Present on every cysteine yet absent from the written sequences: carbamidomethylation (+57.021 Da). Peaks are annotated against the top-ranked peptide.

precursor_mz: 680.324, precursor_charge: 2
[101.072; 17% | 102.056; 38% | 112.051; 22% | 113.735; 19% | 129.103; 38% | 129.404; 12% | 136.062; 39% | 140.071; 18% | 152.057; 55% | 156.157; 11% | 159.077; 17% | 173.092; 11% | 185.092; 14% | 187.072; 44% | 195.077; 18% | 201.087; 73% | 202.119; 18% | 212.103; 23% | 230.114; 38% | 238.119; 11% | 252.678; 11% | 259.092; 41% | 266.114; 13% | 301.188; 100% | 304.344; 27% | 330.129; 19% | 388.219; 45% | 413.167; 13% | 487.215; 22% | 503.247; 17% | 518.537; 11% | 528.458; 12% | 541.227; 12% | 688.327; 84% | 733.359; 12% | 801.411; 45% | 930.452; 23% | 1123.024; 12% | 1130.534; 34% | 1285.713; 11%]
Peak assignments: 301.188 [y3 +PGK]; 388.219 [y4 +S]; 503.247 [y5 +D]; 688.327 [y7 +GQ]; 801.411 [y8 +I]; 930.452 [y9 +E]; 1130.534 [y11 +AE]; 230.114 [b2 +QT]; 129.103 [y1-H2O]; 212.103 [b2-H2O]; 413.167 [b4-NH3]; 541.227 [b5-H2O]; 101.072 [a1]; 202.119 [a2]; 173.092 [int. TA]; 185.092 [int. SP]; 201.087 [int. AE]; 259.092 [int. EE]; 330.129 [int. AEE]; 102.056 [imm(E)]
Match: QTAEEIGQDSPGK (prob. 99%)
Mods: none
Theoretical neutral mass: 1358.6314 Da
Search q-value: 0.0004
Precursor neutral mass: 1358.633 Da
Residues the ladder does not order: Q1-T2, A3-E4, G7-Q8, P11-K13

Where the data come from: The digest was prepared with trypsin. Which instrument? Q Exactive.